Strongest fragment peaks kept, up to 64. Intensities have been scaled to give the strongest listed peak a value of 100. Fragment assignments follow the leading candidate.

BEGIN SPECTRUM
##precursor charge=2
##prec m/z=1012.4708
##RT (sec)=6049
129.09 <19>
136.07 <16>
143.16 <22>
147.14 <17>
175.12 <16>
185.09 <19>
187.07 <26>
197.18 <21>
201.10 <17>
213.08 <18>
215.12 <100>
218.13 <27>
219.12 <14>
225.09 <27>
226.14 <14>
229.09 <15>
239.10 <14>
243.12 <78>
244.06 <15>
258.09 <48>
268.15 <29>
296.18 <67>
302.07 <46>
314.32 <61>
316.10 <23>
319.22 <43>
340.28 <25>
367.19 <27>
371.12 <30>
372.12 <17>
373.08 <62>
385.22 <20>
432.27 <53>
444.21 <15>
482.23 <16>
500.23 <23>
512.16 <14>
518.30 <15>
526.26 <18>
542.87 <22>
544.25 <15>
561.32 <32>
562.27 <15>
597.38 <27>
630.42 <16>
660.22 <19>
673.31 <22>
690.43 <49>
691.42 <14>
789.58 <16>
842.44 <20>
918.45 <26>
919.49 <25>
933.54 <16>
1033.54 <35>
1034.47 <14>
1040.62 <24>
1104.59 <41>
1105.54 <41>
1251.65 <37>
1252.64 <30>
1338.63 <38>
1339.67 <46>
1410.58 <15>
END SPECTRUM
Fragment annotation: 147.14 -> y1+; 218.13 -> y2+; 319.22 -> y3+; 432.27 -> y4+; 561.32 -> y5+; 690.43 -> y6+; 789.58 -> y7+; 918.45 -> y8+; 1033.54 -> y9+; 1104.59 -> y10+; 1251.65 -> y11+; 1338.63 -> y12+; 243.12 -> b2+; 314.32 -> b3+; 385.22 -> b4+; 500.23 -> b5+; 129.09 -> y1-H2O+; 201.10 -> y2-NH3+; 673.31 -> y6-NH3+; 225.09 -> b2-H2O+; 296.18 -> b3-H2O+; 367.19 -> b4-H2O+; 482.23 -> b5-H2O+; 597.38 -> b6-H2O+; 215.12 -> a2+; 562.27 -> y5+ isotope; 691.42 -> y6+ isotope; 1034.47 -> y9+ isotope; 1252.64 -> y11+ isotope
Interpretation: ELAADDASFADEVEELTAK
Chance of being right: 0.99
Modifications: none; Molecular formula: C86H134N20O36; Theoretical neutral mass: 2022.9270 Da; Intensity explained: 55%; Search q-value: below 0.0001; Protein: Peptide chain release factor 1 (prfA, A0R214); Protein positions: 68-86; Protein's organism: Mycolicibacterium smegmatis; Measured neutral mass: 2022.927 Da; Order taken from the database: E1-L2, D6-A7

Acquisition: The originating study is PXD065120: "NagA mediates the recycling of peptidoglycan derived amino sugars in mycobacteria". Species: Mycolicibacterium smegmatis. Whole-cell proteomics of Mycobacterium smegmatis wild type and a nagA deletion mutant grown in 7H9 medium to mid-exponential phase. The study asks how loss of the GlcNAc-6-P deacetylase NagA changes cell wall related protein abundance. Experimental condition: material: whole cells; medium: Middlebrook 7H9; time: mid-exponential phase (OD600 0.8); genotype: nagA deletion mutant. The enzyme used for digestion was trypsin. Data were collected on Orbitrap Fusion. Low-resolution MS/MS; allow 0.5 m/z on fragment masses.